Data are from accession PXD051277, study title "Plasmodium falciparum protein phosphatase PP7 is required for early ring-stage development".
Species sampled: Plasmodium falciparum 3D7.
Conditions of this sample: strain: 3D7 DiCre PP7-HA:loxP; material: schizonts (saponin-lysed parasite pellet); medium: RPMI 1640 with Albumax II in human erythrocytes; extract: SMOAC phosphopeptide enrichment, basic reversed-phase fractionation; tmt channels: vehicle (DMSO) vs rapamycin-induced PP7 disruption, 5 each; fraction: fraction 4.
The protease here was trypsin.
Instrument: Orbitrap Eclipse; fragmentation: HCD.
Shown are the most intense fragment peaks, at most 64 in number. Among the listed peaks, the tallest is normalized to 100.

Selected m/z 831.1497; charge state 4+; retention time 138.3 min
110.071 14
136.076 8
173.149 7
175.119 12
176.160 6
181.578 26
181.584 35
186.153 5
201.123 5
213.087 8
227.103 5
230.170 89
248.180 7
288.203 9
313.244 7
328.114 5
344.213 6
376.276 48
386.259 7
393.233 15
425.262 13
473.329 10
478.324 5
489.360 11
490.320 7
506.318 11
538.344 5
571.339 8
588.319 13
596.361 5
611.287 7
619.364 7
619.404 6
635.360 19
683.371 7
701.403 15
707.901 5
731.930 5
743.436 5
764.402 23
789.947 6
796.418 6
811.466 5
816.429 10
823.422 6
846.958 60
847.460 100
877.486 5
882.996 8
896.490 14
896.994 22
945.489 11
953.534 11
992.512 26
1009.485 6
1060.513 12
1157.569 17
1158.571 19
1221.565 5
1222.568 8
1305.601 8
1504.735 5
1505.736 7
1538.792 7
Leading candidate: (+229.16)-YLEELDIK(+229.16)DDVLPDDS(+79.97)AS(+79.97)M(+15.99)IHIR (near certain)
Modified residues: a TMT 6/10/11-plex tag on the N-terminus, a TMT 6/10/11-plex tag on K8, phosphorylation on S16, phosphorylation on S18 and oxidation on M19 | Calculated mass: 3320.5694 Da | Share of listed intensity explained: 55% | Bond coverage: 13 of 22 | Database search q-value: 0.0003 | Taxon: Plasmodium falciparum | Precursor neutral mass: 3320.570 Da
Peak identities: y1+ = 175.119, y2+ = 288.203, y3+ = 425.262, y4+ = 538.344, b1+ = 393.233, b2+ = 506.318, b3+ = 635.360, b4+ = 764.402, b5+ = 877.486, b6+ = 992.512, b8++ = 731.930, b10++ = 846.958, b11++ = 896.490, a2+ = 478.324, internal PDD = 328.114, internal K(+229.16)DD = 588.319, internal DIK(+229.16)D = 701.403, imm(H) = 110.071, imm(Y) = 136.076, cleaved tag = 230.170, b10++ M+1 = 847.460, b11++ M+1 = 896.994